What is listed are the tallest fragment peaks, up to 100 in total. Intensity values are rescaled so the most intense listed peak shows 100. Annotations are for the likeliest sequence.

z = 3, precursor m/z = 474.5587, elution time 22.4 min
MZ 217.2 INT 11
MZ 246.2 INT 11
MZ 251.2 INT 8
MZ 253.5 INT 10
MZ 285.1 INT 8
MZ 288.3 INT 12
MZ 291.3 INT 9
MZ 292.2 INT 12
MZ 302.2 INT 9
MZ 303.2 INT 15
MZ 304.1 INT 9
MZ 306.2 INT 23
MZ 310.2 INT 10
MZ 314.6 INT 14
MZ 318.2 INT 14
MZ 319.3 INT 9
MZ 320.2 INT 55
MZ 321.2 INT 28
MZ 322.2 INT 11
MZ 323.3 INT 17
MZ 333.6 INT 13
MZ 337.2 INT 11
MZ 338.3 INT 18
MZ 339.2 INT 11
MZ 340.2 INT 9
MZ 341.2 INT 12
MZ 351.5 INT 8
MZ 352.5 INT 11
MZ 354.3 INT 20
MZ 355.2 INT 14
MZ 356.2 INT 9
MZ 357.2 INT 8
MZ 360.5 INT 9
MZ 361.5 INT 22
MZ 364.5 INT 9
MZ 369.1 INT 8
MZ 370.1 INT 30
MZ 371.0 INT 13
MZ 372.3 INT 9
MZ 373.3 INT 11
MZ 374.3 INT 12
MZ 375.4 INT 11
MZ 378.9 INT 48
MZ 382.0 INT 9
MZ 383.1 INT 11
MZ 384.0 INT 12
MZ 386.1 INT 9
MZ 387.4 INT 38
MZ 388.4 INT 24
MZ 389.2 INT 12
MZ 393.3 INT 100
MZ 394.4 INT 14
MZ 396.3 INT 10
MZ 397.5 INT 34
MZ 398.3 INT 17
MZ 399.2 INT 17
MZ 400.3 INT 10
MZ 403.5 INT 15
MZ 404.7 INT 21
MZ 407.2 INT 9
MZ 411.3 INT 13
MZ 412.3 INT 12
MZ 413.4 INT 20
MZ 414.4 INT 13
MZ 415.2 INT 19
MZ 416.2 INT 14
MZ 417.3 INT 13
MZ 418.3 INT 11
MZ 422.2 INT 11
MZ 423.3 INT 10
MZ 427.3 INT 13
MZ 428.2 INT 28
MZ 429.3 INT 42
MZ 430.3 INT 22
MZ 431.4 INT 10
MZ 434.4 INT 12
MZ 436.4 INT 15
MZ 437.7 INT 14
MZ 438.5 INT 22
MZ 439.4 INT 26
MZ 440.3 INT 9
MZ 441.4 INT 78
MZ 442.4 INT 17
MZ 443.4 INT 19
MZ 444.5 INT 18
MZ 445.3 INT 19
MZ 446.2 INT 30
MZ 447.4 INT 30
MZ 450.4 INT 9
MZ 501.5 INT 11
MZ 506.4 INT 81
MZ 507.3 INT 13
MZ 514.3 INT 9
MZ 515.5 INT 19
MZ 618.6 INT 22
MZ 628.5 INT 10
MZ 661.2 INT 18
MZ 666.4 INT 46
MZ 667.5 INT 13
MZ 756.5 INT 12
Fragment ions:
  306.2 y2 +MR
  393.3 y3 +S
  506.4 y4 +I
  666.4 y5 +C(+57.02)
  397.5 y6²⁺ +Q
  514.3 b4
  628.5 b5 +N
  756.5 b6 +Q
  378.9 b6²⁺
  515.5 b8²⁺ +C(+57.02)I
  394.4 y3 iso1
  507.3 y4 iso1
  667.5 y5 iso1
Best match: VREENQC(+57.02)ISMR [0.99]
Formula: C55H96N20O20S2; Theoretical neutral mass: 1420.6551 Da; From protein: Glutamate dehydrogenase (TCDM_03103, V5B4M0); Protein's organism: Trypanosoma cruzi; Order taken from the database: V1-E4, M10-R11

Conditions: Organism(s): Trypanosoma cruzi Dm28c. Sample conditions: strain: Dm28c; genotype: wild type. The protease used was trypsin. The instrument was LTQ Orbitrap XL ETD. Fragments were measured at unit resolution, so match them within 0.5 m/z.